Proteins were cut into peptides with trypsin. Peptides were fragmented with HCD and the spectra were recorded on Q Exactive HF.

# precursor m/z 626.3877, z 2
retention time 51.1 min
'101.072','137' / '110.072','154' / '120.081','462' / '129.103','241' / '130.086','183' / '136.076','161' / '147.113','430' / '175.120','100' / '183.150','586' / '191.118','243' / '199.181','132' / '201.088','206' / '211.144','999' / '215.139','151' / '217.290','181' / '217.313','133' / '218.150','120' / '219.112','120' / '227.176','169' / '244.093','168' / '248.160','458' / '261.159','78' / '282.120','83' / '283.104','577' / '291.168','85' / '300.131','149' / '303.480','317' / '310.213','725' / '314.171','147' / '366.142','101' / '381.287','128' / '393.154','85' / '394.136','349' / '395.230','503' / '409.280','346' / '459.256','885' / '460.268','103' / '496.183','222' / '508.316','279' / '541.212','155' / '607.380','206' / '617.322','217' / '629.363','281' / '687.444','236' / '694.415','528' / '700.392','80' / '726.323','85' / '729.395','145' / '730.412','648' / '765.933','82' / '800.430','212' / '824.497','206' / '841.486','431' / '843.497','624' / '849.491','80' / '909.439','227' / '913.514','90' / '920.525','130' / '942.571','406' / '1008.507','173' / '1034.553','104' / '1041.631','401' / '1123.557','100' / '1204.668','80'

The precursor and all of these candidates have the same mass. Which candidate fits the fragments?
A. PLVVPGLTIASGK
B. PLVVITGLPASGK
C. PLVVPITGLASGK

B, which is PLVVITGLPASGK.

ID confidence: confident, 99%
Explained peaks:
147.113 y1
291.168 y3
459.256 y5
629.363 y7
730.412 y8
843.497 y9
942.571 y10
1041.631 y11
211.144 b2
310.213 b3
409.280 b4
129.103 y1-H2O
130.086 y1-NH3
183.150 a2
381.287 a4